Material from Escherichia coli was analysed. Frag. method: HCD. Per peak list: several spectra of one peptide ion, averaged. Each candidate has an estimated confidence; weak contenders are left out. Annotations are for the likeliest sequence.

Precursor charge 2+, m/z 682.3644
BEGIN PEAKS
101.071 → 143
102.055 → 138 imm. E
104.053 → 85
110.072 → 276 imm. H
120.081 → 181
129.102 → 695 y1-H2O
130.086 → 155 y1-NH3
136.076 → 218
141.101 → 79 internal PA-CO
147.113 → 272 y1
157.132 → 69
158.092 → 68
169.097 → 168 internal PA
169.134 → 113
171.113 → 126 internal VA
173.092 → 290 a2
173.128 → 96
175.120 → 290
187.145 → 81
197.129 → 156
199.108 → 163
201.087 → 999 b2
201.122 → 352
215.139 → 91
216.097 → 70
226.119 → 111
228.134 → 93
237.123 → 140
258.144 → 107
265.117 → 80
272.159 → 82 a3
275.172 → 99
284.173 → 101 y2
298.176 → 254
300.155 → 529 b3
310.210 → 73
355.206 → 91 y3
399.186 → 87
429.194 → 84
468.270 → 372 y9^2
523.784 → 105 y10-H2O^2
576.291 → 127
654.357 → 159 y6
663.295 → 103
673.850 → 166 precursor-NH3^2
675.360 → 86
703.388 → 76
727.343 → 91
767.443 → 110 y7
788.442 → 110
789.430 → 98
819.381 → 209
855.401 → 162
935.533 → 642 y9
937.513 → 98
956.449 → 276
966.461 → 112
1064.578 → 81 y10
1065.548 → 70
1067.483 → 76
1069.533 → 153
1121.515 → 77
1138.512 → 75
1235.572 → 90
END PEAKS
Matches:
- AEVEPALAEVAHK, probability 0.99
PTMs: none; Matched intensity: 51%; Backbone bonds with an ion: 8 of 12; Protein: D-amino acid dehydrogenase (dadA, P0A6J5); Species: Escherichia coli; Residues whose order the peaks leave open: A1-E2, P5-A6, A8-V10